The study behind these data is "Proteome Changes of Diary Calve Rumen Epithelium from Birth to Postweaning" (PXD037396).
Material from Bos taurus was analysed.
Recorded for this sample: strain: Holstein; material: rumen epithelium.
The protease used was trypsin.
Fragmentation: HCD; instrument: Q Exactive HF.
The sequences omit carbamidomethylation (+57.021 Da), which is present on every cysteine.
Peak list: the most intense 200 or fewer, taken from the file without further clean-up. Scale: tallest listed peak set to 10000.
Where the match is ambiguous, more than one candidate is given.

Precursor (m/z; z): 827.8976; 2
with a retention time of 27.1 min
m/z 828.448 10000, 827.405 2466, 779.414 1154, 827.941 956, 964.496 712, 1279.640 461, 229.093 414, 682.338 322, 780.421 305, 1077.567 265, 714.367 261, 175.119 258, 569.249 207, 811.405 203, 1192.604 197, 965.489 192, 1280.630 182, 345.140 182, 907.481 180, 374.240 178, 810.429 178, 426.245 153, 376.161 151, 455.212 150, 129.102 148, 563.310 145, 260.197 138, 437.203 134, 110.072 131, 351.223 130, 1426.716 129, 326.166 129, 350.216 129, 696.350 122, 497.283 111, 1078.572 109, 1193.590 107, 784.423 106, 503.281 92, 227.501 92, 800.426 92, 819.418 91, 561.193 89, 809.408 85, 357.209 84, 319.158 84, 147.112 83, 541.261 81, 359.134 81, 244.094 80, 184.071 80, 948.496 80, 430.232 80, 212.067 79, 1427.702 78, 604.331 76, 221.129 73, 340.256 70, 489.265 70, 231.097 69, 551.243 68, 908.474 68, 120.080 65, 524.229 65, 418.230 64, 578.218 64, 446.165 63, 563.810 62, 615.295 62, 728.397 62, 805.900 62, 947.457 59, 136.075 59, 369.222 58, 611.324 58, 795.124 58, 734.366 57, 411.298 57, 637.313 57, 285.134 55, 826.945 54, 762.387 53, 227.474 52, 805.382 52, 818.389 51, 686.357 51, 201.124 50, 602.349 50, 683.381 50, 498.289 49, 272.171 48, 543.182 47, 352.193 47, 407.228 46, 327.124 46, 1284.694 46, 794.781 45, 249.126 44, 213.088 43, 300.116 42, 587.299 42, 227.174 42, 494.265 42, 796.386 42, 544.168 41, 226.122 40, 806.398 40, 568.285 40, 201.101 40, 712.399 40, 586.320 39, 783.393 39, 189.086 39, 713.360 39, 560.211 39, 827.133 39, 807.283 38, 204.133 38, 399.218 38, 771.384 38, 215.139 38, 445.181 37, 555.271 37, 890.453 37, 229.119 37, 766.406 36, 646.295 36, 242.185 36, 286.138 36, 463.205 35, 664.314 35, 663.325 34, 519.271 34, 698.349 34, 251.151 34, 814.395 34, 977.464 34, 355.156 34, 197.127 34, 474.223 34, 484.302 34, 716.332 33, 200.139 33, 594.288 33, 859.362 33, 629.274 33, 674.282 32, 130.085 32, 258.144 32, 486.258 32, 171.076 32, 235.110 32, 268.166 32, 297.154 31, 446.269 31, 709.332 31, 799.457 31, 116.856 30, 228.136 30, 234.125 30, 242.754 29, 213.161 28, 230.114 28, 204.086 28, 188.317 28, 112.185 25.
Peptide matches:
1) NNFSDLGQPANAGPPR	0.99
Molecular formula: C70H107N23O24; Precursor error: -3.2 ppm; Explained intensity: 21%; Bonds covered: 13 of 15; From protein: Chromosome 23 C6orf132 homolog (C23H6orf132, A0A3Q1LLX1); Order not shown by the fragments: P9-A10
Peaks accounted for: F immonium 120.08, y1 175.12, a2 201.10, internal DL-CO 201.12, b2-NH3 212.07, b2 229.09, internal DL 229.12, internal FS 235.11, y2 272.17, internal DLG 286.14, internal QPA 297.15, y3-NH3 352.19, b3-NH3 359.13, y3 369.22, b3 376.16, y4 426.25, b4-H2O 445.18, b4-NH3 446.17, y5 497.28, y5 isotope 498.29, b5-H2O 560.21, b5-NH3 561.19, b5 578.22, y6 611.32, b6-NH3 674.28, y8-NH3 762.39, y8 779.41, y8 isotope 780.42, b8-NH3 859.36, y9-NH3 890.45, y9 907.48, y10-NH3 947.46, y10 964.50, y11 1077.57, y11 isotope 1078.57, y12 1192.60, y13 1279.64, y14 1426.72